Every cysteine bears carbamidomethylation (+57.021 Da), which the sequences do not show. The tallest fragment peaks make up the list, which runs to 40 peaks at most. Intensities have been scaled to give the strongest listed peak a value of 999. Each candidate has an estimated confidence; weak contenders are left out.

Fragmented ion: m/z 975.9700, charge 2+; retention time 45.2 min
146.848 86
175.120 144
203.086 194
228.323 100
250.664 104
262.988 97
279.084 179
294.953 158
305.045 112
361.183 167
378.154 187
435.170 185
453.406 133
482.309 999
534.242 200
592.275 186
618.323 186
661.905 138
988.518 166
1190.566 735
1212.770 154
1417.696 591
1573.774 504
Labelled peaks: y1 (175.120), y3 (361.183), y6 (618.323), y9 (988.518), y11 (1190.566), y13 (1417.696), y15 (1573.774), b2 (279.084), b3 (378.154), b4 (435.170), b5 (534.242)
Assignment: M(ox)MVGVNISDEQLGSIADR
Certainty: moderate
Lower-ranked matches: MM(ox)VGVNISDEQLGSIADR [very low]
The doubt is over which residue is modified.
Protein's organism: Homo sapiens

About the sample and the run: The sample was taken from Homo sapiens. Protein digestion was performed with trypsin. Precursor fragmentation: HCD.